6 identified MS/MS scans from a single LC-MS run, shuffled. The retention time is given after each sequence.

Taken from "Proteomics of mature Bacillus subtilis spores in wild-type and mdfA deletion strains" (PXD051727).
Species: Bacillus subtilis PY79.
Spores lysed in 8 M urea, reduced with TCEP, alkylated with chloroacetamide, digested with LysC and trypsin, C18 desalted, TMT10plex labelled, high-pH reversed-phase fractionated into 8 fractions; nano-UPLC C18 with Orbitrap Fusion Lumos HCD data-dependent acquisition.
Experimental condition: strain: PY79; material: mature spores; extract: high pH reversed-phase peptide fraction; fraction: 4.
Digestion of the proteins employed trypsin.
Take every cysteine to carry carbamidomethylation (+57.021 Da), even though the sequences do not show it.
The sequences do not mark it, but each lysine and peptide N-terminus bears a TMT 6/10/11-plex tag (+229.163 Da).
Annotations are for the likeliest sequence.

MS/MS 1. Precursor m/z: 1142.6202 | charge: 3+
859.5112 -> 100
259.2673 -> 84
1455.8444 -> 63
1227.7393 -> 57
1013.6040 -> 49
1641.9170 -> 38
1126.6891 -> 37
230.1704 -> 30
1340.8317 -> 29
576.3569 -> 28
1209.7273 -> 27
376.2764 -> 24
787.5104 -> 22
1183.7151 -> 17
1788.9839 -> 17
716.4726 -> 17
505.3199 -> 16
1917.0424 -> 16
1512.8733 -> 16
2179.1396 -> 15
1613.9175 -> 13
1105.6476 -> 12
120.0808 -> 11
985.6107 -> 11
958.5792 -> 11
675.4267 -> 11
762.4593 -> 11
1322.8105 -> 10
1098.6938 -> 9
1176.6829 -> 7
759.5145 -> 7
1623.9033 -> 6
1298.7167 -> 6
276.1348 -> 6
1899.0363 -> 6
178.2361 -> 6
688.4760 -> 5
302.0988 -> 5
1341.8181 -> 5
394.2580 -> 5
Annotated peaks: 120.08 Imm-F, 230.17 intact tag, 276.13 int FQ, 302.10 int DGE, 376.28 y1, 394.26 b3²⁺, 505.32 y2, 576.36 y3, 675.43 y4, 688.48 a2, 716.47 b2, 759.51 a3, 762.46 y5, 787.51 b3, 859.51 y6, 958.58 y7, 985.61 a5, 1013.60 b5, 1098.69 a6, 1105.65 y8, 1126.69 b6, 1176.68 y9, 1209.73 b7-H2O, 1227.74 b7, 1322.81 b8-H2O, 1340.83 b8, 1455.84 b9, 1512.87 b10, 1613.92 a11, 1623.90 b11-H2O, 1641.92 b11, 1788.98 b12, 1899.04 b13-H2O, 1917.04 b13, 2179.14 b15
Candidate peptides:
1. EKAPELTLDGEFQFDAAFVPSVAEK (confident)
tR = 95.9 min

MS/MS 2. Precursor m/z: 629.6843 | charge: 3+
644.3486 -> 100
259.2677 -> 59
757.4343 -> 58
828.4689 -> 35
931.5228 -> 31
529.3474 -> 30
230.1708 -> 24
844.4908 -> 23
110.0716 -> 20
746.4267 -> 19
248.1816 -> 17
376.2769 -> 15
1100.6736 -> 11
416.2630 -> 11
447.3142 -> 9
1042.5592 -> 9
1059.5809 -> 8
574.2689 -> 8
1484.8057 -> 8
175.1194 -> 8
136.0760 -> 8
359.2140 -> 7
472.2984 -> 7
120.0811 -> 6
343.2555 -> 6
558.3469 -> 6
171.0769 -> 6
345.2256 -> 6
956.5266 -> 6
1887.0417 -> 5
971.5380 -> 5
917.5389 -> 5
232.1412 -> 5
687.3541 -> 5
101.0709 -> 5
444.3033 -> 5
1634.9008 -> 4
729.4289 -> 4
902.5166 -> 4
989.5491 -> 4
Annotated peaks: 101.07 Imm-Q, 175.12 y1, 230.17 intact tag, 232.14 y2, 345.23 y3, 359.21 b1, 416.26 y4, 444.30 a2, 472.30 b2, 529.35 y5, 644.35 b4, 757.43 b5, 828.47 b6, 844.49 y8, 931.52 y9, 956.53 b7, 1042.56 y10-NH3, 1059.58 y10, 1887.04 precursor
Candidate peptides:
1. ELGDLAQSSLDLALGR (confident)
tR = 93.1 min

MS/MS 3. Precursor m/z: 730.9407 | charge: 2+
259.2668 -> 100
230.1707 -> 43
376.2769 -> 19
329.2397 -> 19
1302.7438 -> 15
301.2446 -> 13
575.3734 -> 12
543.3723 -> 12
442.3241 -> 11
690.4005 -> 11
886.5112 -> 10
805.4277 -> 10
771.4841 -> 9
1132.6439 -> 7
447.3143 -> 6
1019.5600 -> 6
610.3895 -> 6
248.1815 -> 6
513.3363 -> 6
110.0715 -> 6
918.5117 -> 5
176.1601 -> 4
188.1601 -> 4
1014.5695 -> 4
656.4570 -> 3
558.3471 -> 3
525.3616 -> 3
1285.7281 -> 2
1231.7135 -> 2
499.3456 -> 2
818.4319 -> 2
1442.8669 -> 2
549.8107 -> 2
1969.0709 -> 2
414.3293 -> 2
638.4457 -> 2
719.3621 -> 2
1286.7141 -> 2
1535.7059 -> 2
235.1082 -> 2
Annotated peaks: 230.17 intact tag, 301.24 a1, 329.24 b1, 376.28 y1, 414.33 a2, 442.32 b2, 447.31 y2, 525.36 b3-H2O, 543.37 b3, 558.35 y3-NH3, 575.37 y3, 638.45 b4-H2O, 656.46 b4, 690.40 y4, 771.48 b5, 805.43 y5, 886.51 b6, 918.51 y6, 1014.57 b7, 1019.56 y7, 1132.64 y8
Candidate peptides:
1. VLTIDDQAK (confident)
tR = 52.1 min

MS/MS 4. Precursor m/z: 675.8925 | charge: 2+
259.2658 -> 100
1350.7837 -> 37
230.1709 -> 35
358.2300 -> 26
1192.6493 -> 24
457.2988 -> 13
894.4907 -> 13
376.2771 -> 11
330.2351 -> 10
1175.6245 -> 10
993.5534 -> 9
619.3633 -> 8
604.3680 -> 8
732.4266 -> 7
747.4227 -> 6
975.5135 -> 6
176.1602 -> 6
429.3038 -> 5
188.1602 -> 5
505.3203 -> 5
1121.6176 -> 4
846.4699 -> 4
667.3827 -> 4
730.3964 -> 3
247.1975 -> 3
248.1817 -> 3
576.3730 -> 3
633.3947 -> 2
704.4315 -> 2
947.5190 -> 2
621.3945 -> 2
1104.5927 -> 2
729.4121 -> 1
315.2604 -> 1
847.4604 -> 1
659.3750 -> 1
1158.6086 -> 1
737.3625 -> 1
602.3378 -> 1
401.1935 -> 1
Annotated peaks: 230.17 intact tag, 330.24 a1, 358.23 b1, 376.28 y1, 429.30 a2, 457.30 b2, 505.32 y2, 576.37 a3, 602.34 y3-NH3, 604.37 b3, 619.36 y3, 667.38 precursor-NH3²⁺, 704.43 a4, 729.41 y4-H2O, 730.40 y4-NH3, 732.43 b4, 747.42 y4, 846.47 b5, 894.49 y5, 947.52 a6, 975.51 b6, 993.55 y6, 1350.78 precursor
Candidate peptides:
1. QVFQNEK (confident)
tR = 34.5 min

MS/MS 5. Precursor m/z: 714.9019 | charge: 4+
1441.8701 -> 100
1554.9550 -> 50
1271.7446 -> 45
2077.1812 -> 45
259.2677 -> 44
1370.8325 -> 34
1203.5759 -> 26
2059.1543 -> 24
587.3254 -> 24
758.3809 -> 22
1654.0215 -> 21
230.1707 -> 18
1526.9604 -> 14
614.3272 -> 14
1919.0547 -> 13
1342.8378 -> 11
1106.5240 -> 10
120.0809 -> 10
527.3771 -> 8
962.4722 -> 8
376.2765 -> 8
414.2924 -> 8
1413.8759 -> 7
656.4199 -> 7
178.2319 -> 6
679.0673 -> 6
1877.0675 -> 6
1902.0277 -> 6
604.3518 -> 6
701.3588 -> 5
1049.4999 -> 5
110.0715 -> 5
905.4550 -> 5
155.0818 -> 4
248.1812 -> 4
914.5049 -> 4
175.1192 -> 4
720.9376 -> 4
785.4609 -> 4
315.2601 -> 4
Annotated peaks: 120.08 Imm-F, 155.08 int PG, 175.12 y1, 230.17 intact tag, 414.29 b2, 527.38 b3, 614.33 y5, 656.42 b4, 701.36 y6, 758.38 y7, 785.46 b5, 905.46 y8, 914.50 b6, 962.47 y9, 1049.50 y10, 1106.52 y11, 1203.58 y12, 1342.84 a8, 1370.83 b8, 1413.88 a9, 1441.87 b9, 1526.96 a10, 1554.96 b10, 1654.02 b11
Candidate peptides:
1. ALLEEEKVAIVPGSGFGSPENVR (confident)
tR = 77.3 min

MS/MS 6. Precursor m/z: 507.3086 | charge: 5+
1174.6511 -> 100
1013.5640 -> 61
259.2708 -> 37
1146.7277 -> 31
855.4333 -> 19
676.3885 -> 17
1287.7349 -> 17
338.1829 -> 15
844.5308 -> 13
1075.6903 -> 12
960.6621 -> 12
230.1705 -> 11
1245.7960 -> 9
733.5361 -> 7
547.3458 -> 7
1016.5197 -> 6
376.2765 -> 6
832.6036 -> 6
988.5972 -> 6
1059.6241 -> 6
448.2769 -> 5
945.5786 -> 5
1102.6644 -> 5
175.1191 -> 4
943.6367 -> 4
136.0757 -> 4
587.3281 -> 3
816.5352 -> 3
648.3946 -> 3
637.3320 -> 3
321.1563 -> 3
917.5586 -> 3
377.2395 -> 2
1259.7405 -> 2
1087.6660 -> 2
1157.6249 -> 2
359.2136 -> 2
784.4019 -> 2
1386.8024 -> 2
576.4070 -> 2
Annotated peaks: 230.17 intact tag, 359.21 b1, 376.28 y1, 733.54 y2, 816.54 a4, 832.60 y3, 844.53 b4, 943.64 y4-NH3, 945.58 b5, 960.66 y4, 1059.62 b6, 1075.69 y5, 1087.67 y14²⁺, 1146.73 y6, 1157.62 b7-NH3, 1174.65 b7, 1245.80 y7, 1259.74 a8, 1287.73 b8, 1386.80 b9
Candidate peptides:
1. EAGKTNDLVADQVKK (confident)
tR = 41.6 min